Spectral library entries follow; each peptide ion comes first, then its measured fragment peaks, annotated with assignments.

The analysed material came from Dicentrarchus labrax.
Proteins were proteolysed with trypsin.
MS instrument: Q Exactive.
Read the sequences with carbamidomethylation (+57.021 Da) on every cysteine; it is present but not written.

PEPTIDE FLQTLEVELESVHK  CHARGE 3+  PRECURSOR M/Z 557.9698
120.081   1000 F immonium;
129.102   189 y1-H2O;
130.069   64;
130.086   145 y1-NH3;
136.076   96;
141.102   97;
143.118   316;
147.113   221 y1;
159.092   162;
169.097   91;
169.134   279;
171.113   229;
173.128   85;
175.119   102;
185.092   56;
187.144   247;
197.128   69;
199.181   90;
201.105   249;
201.123   152;
203.102   56;
212.103   56;
215.139   141;
217.137   163;
221.128   475;
229.101   70;
229.118   71;
231.097   59;
233.165   465 a2;
240.134   58;
242.149   59;
243.134   120;
249.123   176;
261.159   115 b2;
266.161   103 y2-H2O;
272.175   134;
282.181   62;
284.172   189 y2;
286.140   137;
300.171   70;
303.214   286;
326.171   67;
358.142   68;
413.225   99;
418.240   71;
470.271   112 y4;
524.308   107;
599.314   124 y5;
642.383   82;
643.385   121;
697.367   56 y12-H2O 2+;
712.399   156 y6;
731.440   90;
756.469   55;
792.366   61;
823.432   57 y7-H2O;
841.441   194 y7;
844.524   121;
885.513   70;
900.379   238;
940.509   126 y8;
1013.462   119;
1069.554   85 y9;
1199.541   58
P(correct): 99%